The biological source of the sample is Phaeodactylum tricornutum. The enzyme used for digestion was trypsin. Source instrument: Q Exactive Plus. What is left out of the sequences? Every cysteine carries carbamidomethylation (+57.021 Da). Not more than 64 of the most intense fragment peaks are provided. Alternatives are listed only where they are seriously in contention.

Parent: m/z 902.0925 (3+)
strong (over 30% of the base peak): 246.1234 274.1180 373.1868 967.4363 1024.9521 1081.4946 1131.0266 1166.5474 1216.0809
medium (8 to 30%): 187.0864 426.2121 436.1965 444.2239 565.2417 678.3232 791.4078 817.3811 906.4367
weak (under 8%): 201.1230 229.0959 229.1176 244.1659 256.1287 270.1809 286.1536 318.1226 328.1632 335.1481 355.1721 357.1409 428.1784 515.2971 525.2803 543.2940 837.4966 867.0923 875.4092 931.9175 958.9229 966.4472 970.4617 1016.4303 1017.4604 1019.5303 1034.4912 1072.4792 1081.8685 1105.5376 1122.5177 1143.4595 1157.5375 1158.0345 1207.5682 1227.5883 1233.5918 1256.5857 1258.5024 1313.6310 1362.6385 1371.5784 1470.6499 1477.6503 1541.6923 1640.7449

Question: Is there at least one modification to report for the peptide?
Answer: No, there is none to report.

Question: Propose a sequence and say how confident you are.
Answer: SWVAVLDANDRDEQAQDLLETCR [confident]

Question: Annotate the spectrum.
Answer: 201.1230 -> internal-LD-CO; 229.1176 -> internal-LD; 246.1234 -> a2; 270.1809 -> internal-VAV; 274.1180 -> b2; 286.1536 -> internal-WV; 318.1226 -> y2-NH3; 328.1632 -> internal-QAQ; 335.1481 -> y2; 355.1721 -> b3-H2O; 373.1868 -> b3; 426.2121 -> b4-H2O; 436.1965 -> y3; 444.2239 -> b4; 515.2971 -> a5; 525.2803 -> b5-H2O; 543.2940 -> b5; 565.2417 -> y4; 678.3232 -> y5; 791.4078 -> y6; 817.3811 -> y13++; 906.4367 -> y7; 931.9175 -> y15++; 958.9229 -> y16-NH3++; 967.4363 -> y16++; 1016.4303 -> y17-NH3++; 1017.4604 -> y8-NH3; 1024.9521 -> y17++; 1034.4912 -> y8; 1072.4792 -> y18-H2O++; 1081.4946 -> y18++; 1105.5376 -> y9; 1122.5177 -> y19-NH3++; 1131.0266 -> y19++; 1157.5375 -> y20-H2O++; 1158.0345 -> y20-NH3++; 1166.5474 -> y20++; 1207.5682 -> y21-NH3++; 1216.0809 -> y21++; 1233.5918 -> y10; 1256.5857 -> b22-H2O++; 1362.6385 -> y11; 1477.6503 -> y12